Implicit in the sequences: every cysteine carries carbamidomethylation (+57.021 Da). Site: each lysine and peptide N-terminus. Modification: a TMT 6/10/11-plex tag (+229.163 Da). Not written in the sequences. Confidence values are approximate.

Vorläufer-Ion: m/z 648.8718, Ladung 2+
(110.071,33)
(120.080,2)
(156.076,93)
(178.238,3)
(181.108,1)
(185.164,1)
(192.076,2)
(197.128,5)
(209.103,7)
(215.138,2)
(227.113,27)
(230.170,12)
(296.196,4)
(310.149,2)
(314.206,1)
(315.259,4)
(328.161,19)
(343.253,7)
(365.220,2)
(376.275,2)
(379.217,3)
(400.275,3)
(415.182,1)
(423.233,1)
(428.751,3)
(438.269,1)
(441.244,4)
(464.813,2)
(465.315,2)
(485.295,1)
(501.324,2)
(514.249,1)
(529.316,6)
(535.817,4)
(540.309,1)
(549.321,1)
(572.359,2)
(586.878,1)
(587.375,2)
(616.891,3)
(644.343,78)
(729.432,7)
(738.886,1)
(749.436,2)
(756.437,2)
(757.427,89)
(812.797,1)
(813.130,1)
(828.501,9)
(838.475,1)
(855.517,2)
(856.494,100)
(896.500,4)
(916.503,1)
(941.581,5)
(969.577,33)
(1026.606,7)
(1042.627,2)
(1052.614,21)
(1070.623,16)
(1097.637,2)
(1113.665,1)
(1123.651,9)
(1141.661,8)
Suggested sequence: IGEDIVITAH - very high, 99%
PTMs: only the fixed ones
Theoretical neutral mass: 1295.7288 Da
Error: +0.2 ppm
Share of listed intensity explained: 91%
Backbone bonds with an ion: 9 of 9
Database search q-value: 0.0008
Taxon: Felis catus
Precursor neutral mass: 1295.729 Da
Order taken from the database: none
Labelled peaks:
(110.071,33) <immonium H>
(120.080,2) <?>
(156.076,93) <y1+>
(178.238,3) <?>
(181.108,1) <?>
(185.164,1) <?>
(192.076,2) <?>
(197.128,5) <int(IT-H2O)>
(209.103,7) <y2-H2O+>
(215.138,2) <int(IT)>
(227.113,27) <y2+>
(230.170,12) <tag ion>
(296.196,4) <int(VIT-H2O)>
(310.149,2) <y3-H2O+>
(314.206,1) <int(VIT)>
(315.259,4) <a1+>
(328.161,19) <y3+>
(343.253,7) <b1+>
(365.220,2) <?>
(376.275,2) <?>
(379.217,3) <?>
(400.275,3) <b2+>
(415.182,1) <int(GEDI)>
(423.233,1) <y4-H2O+>
(428.751,3) <?>
(438.269,1) <?>
(441.244,4) <y4+>
(464.813,2) <?>
(465.315,2) <?>
(485.295,1) <?>
(501.324,2) <a3+>
(514.249,1) <?>
(529.316,6) <b3+>
(535.817,4) <?>
(540.309,1) <y5+>
(549.321,1) <?>
(572.359,2) <?>
(586.878,1) <?>
(587.375,2) <?>
(616.891,3) <?>
(644.343,78) <b4+>
(729.432,7) <a5+>
(738.886,1) <?>
(749.436,2) <?>
(756.437,2) <?>
(757.427,89) <b5+>
(812.797,1) <?>
(813.130,1) <?>
(828.501,9) <a6+>
(838.475,1) <?>
(855.517,2) <?>
(856.494,100) <b6+>
(896.500,4) <?>
(916.503,1) <?>
(941.581,5) <a7+>
(969.577,33) <b7+>
(1026.606,7) <?>
(1042.627,2) <a8+>
(1052.614,21) <b8-H2O+>
(1070.623,16) <b8+>
(1097.637,2) <?>
(1113.665,1) <a9+>
(1123.651,9) <b9-H2O+>
(1141.661,8) <b9+>

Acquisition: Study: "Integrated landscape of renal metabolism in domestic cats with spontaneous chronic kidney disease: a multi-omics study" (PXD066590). Material from Felis catus was analysed. Sample conditions: material: kidney cortex. The proteins underwent trypsin digestion. Instrument | Orbitrap Fusion Lumos.